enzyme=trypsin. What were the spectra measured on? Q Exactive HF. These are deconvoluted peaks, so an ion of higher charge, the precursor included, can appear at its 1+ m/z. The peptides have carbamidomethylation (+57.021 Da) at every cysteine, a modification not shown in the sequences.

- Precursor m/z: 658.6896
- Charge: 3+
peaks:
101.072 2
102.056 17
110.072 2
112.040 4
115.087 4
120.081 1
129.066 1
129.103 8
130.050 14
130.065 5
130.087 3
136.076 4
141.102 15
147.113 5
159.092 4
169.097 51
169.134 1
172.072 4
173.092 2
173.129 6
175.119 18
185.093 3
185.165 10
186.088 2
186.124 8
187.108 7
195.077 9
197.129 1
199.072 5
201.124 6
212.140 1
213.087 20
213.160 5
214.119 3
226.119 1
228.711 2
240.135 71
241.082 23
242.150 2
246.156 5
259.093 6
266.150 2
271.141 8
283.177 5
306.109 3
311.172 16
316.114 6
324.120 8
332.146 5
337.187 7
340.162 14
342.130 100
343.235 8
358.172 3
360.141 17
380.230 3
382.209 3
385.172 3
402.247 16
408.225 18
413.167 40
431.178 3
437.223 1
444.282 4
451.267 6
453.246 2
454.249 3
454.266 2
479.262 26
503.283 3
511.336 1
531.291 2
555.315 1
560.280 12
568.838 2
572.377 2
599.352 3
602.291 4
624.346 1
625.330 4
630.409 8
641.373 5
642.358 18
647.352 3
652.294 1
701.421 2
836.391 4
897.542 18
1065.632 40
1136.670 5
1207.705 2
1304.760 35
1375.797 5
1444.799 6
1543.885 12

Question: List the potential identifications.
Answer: (ac)-SETAPAAPAAPAPVEKTPVK
ID confidence: 99%

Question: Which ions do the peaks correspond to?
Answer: 102.056 -> a1, 129.103 -> y1-H2O, 130.050 -> b1, 130.087 -> y1-NH3, 141.102 -> internal-AP-CO, 147.113 -> y1, 169.097 -> internal-AP, 169.134 -> internal-PV-CO, 173.092 -> internal-TA, 197.129 -> internal-PV, 240.135 -> internal-APA, 241.082 -> b2-H2O, 259.093 -> b2, 266.150 -> internal-PAP, 311.172 -> internal-APAA, 332.146 -> a3, 337.187 -> internal-PAAP, 342.130 -> b3-H2O, 343.235 -> y3, 360.141 -> b3, 408.225 -> internal-PAAPA, 413.167 -> b4-H2O, 431.178 -> b4, 444.282 -> y4, 454.266 -> internal-PVEK, 479.262 -> internal-PAAPAA, 555.315 -> internal-PVEKT, 568.838 -> y11++, 572.377 -> y5, 652.294 -> b7-H2O, 701.421 -> y6, 897.542 -> y8, 1065.632 -> y10, 1136.670 -> y11, 1207.705 -> y12, 1304.760 -> y13, 1375.797 -> y14, 1543.885 -> y16

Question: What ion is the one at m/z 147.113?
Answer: m/z 147.113 is identified as y1, representing the last residue (K), charge 1+.